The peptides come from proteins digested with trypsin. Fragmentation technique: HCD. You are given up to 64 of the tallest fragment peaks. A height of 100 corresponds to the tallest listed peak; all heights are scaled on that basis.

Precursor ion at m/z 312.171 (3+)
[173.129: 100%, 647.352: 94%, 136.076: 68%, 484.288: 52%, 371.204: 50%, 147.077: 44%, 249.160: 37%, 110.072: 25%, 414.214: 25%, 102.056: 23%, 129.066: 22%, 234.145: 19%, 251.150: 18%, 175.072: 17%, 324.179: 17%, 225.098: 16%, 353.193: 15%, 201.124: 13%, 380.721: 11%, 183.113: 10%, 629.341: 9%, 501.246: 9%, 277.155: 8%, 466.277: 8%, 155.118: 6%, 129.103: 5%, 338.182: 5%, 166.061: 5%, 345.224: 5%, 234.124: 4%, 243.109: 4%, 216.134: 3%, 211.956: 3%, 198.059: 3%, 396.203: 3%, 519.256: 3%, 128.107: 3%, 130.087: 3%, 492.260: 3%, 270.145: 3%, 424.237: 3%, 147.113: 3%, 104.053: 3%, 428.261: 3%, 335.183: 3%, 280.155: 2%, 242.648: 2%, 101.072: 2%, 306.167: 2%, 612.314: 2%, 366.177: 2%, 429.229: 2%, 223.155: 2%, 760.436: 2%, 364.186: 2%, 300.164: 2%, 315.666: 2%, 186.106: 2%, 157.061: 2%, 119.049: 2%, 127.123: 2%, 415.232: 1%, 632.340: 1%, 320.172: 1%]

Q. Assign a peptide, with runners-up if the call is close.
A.
  SSLYIHSK [confident, 99%]

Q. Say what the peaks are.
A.
m/z 110.072: imm H
m/z 129.103: y1-H2O
m/z 130.087: y1-NH3
m/z 136.076: imm Y
m/z 147.077: a2
m/z 147.113: y1
m/z 157.061: b2-H2O
m/z 173.129: internal SL-CO
m/z 175.072: b2
m/z 183.113: internal SL-H2O
m/z 186.106: y3^2+
m/z 201.124: internal SL
m/z 216.134: y2-H2O
m/z 223.155: internal IH-CO
m/z 225.098: internal HS
m/z 234.145: y2
m/z 242.648: y4^2+
m/z 249.160: internal LY-CO
m/z 251.150: internal IH
m/z 270.145: b3-H2O
m/z 277.155: internal LY
m/z 306.167: precursor-H2O^3+
m/z 315.666: y5-NH3^2+
m/z 320.172: internal IHS-H2O
m/z 324.179: y5^2+
m/z 338.182: internal IHS
m/z 353.193: y3-H2O
m/z 364.186: internal SLY
m/z 371.204: y3
m/z 380.721: y6^2+
m/z 414.214: internal YIH
m/z 415.232: y7-H2O^2+
m/z 424.237: y7^2+
m/z 466.277: y4-H2O
m/z 484.288: y4
m/z 501.246: internal YIHS
m/z 629.341: y5-H2O
m/z 647.352: y5
m/z 760.436: y6

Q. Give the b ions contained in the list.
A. b2.

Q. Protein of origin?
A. Zinc finger X-linked protein ZXDA (ZXDA, P98168), residues 525 to 532; it is shared, with other genes numbering 2.